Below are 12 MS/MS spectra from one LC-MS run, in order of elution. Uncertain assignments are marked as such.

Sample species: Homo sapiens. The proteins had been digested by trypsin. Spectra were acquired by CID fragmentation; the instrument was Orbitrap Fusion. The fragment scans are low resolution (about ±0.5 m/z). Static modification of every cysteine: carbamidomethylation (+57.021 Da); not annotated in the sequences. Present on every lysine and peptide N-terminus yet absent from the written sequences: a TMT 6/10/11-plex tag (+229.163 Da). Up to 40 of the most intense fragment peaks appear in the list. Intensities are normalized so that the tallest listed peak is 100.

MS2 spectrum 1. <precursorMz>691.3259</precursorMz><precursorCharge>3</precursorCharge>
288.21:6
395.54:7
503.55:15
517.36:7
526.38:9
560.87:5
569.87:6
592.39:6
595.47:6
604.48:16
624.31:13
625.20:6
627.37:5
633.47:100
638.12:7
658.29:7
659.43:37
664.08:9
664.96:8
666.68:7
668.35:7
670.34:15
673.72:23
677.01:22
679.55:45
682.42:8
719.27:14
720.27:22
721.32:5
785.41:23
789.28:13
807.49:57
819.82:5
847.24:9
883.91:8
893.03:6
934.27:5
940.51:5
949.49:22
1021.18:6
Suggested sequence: SGSMQSPM[+15.9949]SSQDTSQLR 0.99
Bond coverage: 10 of 16; Protein match: von Willebrand factor A domain-containing protein 5A (VWA5A, O00534)
Peak identities: y2+ 288.21, b8-H2O++ 517.36, b8++ 526.38, b9-H2O++ 560.87, b9++ 569.87, b4+ 592.39, y5+ or b10-H2O++ 604.48, y11-H2O++ 624.31, y11++ 633.47, y12++ 677.01, y6+ 719.27, b5+ 720.27, b5+ 13C 721.32, b13++ 785.41, b6-H2O+ 789.28, b6+ 807.49, b14-H2O++ 819.82, y7+ 847.24, b15-H2O++ 883.91, b15++ 893.03, y8+ 934.27, b16-H2O++ 940.51, b16++ 949.49

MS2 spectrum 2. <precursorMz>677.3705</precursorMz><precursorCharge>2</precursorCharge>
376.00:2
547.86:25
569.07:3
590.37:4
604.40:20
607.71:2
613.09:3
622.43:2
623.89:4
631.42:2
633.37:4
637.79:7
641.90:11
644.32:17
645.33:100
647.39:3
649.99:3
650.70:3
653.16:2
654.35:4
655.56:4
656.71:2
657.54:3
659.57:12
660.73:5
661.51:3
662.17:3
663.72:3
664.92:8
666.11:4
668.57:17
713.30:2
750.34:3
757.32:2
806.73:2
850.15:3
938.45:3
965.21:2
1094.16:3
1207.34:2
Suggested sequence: HLAQASQELQ 0.90
Bond coverage: 2 of 9; Protein match: Proprotein convertase subtilisin/kexin type 9 (PCSK9, Q8NBP7)
Peak identities: b8++ 547.86, y5+ 604.40, p-H2O++ 668.57, b5+ 750.34

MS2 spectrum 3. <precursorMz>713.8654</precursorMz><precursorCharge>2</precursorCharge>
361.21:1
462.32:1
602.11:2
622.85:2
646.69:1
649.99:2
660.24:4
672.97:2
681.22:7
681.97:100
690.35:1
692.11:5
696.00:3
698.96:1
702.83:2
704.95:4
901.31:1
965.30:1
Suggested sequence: MTPSSM[+15.9949]LTTGR 0.90
Bond coverage: 0 of 10; Protein match: Dual specificity protein phosphatase 12 (DUSP12, Q9UNI6)
Peak identities: p-H2O++ 704.95

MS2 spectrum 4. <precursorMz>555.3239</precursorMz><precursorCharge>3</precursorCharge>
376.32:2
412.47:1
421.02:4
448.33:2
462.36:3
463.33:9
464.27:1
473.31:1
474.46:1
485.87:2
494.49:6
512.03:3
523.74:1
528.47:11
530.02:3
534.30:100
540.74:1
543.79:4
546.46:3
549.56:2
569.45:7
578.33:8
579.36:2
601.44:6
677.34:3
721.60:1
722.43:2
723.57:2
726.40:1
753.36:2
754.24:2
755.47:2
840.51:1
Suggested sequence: RGLAVNM[+15.9949]VDSK 0.99
Bond coverage: 5 of 10
Peak identities: y1+ 376.32, b6++ 421.02, y2+ 463.33, y2+ 13C 464.27, b7++ 494.49, a3+ 528.47, b8++ 543.79, p-H2O+++ 549.56, y3+ 578.33, y3+ 13C 579.36, b9++ 601.44, y4+ 677.34

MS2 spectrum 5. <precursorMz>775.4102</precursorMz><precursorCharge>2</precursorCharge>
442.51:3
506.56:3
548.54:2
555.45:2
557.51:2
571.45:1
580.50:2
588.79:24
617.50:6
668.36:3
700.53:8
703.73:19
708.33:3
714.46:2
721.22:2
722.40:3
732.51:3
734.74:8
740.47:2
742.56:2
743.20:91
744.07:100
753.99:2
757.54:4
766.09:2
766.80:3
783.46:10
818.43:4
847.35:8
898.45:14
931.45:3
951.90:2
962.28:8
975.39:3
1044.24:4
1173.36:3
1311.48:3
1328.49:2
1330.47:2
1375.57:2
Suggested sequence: M[+15.9949]ELIDDNTVVR 0.99
Bond coverage: 4 of 10; Protein match: Epithelial splicing regulatory protein 1 (ESRP1, Q6NXG1)
Peak identities: b4-H2O+ 714.46, b4+ 732.51, y7+ 818.43, b5+ 847.35, y8+ 931.45, b6+ 962.28

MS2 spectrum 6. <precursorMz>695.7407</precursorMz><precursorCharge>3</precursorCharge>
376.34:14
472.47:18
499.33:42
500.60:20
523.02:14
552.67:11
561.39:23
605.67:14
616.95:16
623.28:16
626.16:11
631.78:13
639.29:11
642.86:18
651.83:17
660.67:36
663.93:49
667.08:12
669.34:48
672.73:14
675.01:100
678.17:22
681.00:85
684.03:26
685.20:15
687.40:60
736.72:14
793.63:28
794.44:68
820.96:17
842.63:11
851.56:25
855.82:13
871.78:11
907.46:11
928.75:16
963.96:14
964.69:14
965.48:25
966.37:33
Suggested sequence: NLKETSLQVDNLPR 0.99
Bond coverage: 8 of 13; Protein match: Contactin-associated protein-like 5 (CNTNAP5, Q8WYK1)
Peak identities: b4++ 472.47, y4+ 499.33, b5++ 523.02, b7++ 623.28, b8++ 687.40, b9++ 736.72, b10++ 794.44, y13++ 871.78, b12++ 907.46

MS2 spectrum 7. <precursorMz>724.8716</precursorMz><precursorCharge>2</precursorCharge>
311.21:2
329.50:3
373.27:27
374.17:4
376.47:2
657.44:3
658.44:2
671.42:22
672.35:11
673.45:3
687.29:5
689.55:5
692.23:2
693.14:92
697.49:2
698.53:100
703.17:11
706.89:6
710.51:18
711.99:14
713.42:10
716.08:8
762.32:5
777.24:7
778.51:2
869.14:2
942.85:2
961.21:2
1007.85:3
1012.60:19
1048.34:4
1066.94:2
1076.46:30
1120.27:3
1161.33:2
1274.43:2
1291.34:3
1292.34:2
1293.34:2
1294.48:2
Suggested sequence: WM[+15.9949]VDAIDPTR 0.90
Bond coverage: 2 of 9; Protein match: Outer mitochondrial transmembrane helix translocase (ATAD1, Q8NBU5)
Peak identities: y3+ 373.27, y3+ 13C 374.17, p-H2O++ 716.08, b4+ 777.24, b7+ 1076.46

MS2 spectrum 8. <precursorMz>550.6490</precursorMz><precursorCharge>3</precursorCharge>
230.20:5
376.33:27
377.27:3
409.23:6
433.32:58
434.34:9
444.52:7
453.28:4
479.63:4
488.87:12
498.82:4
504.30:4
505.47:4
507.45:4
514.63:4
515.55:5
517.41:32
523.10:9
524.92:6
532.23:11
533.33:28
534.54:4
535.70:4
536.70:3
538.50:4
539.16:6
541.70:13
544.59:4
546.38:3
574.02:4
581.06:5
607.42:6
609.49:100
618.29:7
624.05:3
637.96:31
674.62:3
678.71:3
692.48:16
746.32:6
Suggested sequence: CEVSSLAGALGK 0.90
Bond coverage: 6 of 11; Protein match: Nucleolar protein 11 (NOL11, Q9H8H0)
Peak identities: y1+ 376.33, y1+ 13C 377.27, y2+ 433.32, y2+ 13C 434.34, b6++ 453.28, b7++ 488.87, y3+ 546.38, b10++ 609.49, b3+ 618.29, b11++ 637.96

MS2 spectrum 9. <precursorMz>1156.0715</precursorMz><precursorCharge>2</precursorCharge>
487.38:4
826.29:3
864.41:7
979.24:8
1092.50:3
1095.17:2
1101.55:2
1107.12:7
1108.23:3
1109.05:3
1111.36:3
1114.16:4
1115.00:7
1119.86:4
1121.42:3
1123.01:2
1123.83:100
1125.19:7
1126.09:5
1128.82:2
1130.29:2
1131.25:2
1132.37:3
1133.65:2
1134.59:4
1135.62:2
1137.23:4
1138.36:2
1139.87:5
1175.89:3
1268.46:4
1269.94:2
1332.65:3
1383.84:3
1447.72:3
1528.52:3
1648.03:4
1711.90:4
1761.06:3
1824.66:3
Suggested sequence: NLEYDDETM[+15.9949]ELILPSGAR 0.90
Bond coverage: 5 of 17; Protein match: Cytoplasmic 60S subunit biogenesis factor ZNF622 (ZNF622, Q969S3)
Peak identities: y5+ 487.38, y8+ 826.29, b5+ 864.41, b6+ 979.24, y12+ 1332.65, y13+ 1447.72, b12+ 1711.90, b13+ 1824.66

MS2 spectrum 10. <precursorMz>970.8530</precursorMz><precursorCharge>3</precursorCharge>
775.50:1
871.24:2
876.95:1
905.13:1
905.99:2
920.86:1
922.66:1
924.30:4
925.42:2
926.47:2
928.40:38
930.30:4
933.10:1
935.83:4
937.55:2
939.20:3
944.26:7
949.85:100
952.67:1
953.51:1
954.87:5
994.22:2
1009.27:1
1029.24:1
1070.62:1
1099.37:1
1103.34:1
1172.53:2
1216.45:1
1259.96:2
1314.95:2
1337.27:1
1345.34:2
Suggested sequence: VQQELSRPGM[+15.9949]LEM[+15.9949]LLPGQPEAVAR 0.60
Peak identities: y9+ 924.30, y9+ 13C 925.42, b14-H2O++ 928.40, b15++ 994.22

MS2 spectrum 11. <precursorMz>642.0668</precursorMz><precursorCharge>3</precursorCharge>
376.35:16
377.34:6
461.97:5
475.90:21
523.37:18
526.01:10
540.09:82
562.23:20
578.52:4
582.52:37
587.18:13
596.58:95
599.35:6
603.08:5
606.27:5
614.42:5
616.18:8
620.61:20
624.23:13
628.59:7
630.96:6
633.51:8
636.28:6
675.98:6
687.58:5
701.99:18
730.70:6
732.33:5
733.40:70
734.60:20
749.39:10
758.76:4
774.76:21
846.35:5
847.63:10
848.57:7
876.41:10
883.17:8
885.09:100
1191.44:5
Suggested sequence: FSKEQLPIFK 0.99
Bond coverage: 6 of 9; Protein match: Transcription factor A, mitochondrial (TFAM, Q00059)
Peak identities: y1+ 376.35, b4++ 475.90, y2+ 523.37, b5++ 540.09, b6++ 596.58, y4+ 733.40, y9++ 774.76

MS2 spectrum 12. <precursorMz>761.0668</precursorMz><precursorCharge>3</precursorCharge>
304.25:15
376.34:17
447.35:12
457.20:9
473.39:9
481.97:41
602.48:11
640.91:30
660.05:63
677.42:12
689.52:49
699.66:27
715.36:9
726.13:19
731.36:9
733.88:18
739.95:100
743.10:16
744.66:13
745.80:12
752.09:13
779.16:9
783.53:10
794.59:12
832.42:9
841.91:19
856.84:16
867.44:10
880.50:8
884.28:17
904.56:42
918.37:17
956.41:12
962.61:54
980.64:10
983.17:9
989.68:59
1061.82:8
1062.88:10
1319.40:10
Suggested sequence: KIFDLQDWTQEDER 0.85
Bond coverage: 5 of 13; Protein match: Succinate--CoA ligase [ADP-forming] subunit beta, mitochondrial (SUCLA2, Q9P2R7)
Peak identities: y2+ 304.25, b4++ or y7++ 481.97, b6++ 602.48, b7++ 660.05, b9-H2O++ 794.59, b10++ 867.44, b4+ 962.61, b12-H2O++ 980.64, b12++ 989.68, y10+ 1319.40